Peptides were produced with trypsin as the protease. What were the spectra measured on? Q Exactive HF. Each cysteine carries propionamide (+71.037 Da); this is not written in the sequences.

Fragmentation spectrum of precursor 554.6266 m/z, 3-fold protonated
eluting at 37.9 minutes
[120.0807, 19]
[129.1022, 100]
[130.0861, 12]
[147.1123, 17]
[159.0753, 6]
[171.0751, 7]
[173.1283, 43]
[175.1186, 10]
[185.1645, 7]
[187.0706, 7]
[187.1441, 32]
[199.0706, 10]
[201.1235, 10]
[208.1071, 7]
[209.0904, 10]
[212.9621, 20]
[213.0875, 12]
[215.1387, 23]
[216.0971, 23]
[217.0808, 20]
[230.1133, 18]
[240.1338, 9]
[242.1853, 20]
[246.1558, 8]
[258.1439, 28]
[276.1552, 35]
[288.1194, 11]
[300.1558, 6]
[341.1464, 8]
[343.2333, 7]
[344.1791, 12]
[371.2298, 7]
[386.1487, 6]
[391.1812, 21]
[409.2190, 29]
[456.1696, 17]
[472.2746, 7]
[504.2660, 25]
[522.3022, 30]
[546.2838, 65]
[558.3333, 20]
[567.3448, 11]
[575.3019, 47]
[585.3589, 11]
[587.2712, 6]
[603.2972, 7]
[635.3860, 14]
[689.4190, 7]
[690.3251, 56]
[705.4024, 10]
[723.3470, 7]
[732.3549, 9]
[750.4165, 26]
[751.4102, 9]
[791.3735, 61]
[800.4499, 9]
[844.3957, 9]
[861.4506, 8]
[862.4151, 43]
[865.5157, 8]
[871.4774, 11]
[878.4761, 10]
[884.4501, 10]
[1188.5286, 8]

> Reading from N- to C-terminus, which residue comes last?
Lysine (K).

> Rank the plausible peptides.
{"LKTIESQATDALDEK": "confident"}

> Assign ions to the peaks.
m/z 129.1022: y1-H2O
m/z 791.3735: y7
m/z 690.3251: y6
m/z 575.3019: y5
m/z 862.4151: y8
m/z 276.1552: y2
m/z 258.1439: y2-H2O
m/z 504.2660: y4
m/z 391.1812: y3
m/z 242.1853: b2
m/z 147.1123: y1
m/z 344.1791: internal TIE
m/z 130.0861: y1-NH3
m/z 871.4774: b8
m/z 567.3448: b5-H2O
m/z 585.3589: b5
m/z 288.1194: internal ATD
m/z 844.3957: y8-H2O
m/z 800.4499: b7
m/z 1188.5286: y11-H2O
m/z 472.2746: internal KTIE
m/z 343.2333: b3
m/z 300.1558: internal DAL
Probable second peptide in the scan: ETQDILYAR (2+), giving y1 175.1186, y2 246.1558, y3 409.2190, y4 522.3022, y5 635.3860, y6 750.4165, y7 878.4761